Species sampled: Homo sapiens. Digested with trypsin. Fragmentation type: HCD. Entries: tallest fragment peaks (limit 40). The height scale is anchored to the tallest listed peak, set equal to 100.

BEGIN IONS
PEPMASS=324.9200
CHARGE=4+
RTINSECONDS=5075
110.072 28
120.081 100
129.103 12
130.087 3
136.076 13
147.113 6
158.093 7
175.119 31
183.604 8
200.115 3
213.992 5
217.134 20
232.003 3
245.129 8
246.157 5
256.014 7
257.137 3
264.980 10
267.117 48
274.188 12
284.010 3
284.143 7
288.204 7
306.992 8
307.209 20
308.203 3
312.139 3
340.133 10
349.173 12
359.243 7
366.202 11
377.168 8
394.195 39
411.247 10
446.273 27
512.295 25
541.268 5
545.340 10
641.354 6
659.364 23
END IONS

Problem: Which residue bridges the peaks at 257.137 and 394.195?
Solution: Here the gap is 137.058, a match for histidine (H) with its residue mass of 137.059.

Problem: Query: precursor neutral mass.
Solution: A neutral mass of 1295.651 Da follows from (m/z − 1.00728) × 4.

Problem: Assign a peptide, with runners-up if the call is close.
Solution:
1) (+43.01)-RGHFPFTHVR, probability 90%

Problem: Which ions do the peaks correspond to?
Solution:
imm H	110.07
imm F	120.08
y(1)-NH3+	158.09
y(1)+	175.12
b(1)+	200.12
internal-FP-CO	217.13
internal-FP	245.13
b(2)+	257.14
y(2)+	274.19
a(3)+	366.20
b(3)-NH3+	377.17
b(3)+	394.20
y(3)+	411.25
y(4)+	512.30
b(4)+	541.27
y(5)-H2O+	641.35
y(5)+	659.36

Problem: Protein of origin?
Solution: Adapter molecule crk (CRK, P46108), residues 283 to 292.

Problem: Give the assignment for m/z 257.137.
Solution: The ion observed at m/z 257.137 is b(2)+. It represents the first 2 residues (RG), charge 1+.

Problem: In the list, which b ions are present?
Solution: b1, b2, b3 and b4.